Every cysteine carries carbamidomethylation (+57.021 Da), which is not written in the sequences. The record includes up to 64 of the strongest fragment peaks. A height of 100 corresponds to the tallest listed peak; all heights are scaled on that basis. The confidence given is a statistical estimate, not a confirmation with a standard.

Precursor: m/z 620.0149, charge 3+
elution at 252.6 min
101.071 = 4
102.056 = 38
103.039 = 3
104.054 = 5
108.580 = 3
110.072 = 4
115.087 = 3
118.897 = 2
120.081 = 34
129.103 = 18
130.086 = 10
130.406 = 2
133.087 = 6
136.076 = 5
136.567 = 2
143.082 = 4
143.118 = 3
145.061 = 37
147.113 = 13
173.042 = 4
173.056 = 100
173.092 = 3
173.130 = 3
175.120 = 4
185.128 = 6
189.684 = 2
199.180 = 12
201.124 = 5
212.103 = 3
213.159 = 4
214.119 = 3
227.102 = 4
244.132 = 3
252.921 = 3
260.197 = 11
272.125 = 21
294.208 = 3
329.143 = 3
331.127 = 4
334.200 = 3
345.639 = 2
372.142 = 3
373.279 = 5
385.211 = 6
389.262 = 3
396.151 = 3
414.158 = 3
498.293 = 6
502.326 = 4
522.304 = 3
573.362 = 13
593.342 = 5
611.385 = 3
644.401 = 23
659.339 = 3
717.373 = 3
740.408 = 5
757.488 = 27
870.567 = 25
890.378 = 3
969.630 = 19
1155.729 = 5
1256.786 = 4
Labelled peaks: 147.113 y1, 260.197 y2, 373.279 y3, 502.326 y4, 573.362 y5, 644.401 y6, 757.488 y7, 870.567 y8, 969.630 y9, 1155.729 y11, 1256.786 y12, 173.056 b1, 272.125 b2, 329.143 b3, 129.103 y1-18, 130.086 y1-17, 145.061 a1, 244.132 a2, 115.087 AA-28 internal, 143.082 AA internal, 185.128 IA internal, 213.159 VI internal, 331.127 GDGT internal, 385.211 IAAE internal, 102.056 Imm-E
Possible peptides:
* [Carbamyl]-EVGDGTTSVVIIAAELLK [99%]
Chemical formula: C81H140N20O29; Theoretical neutral mass: 1857.0095 Da; Error: +7.2 ppm; Bonds covered: 14 of 17; From protein: T-complex protein 1 subunit alpha (TCP1, P17987); Taxon: Homo sapiens; Observed mass: 1857.023 Da; Residues whose order the peaks leave open: D4-T6, S8-V9

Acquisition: Sample species: Homo sapiens. Recorded for this sample: material: cell line; strain: IGROV1. The digestion used trypsin. Ions fragmented via HCD.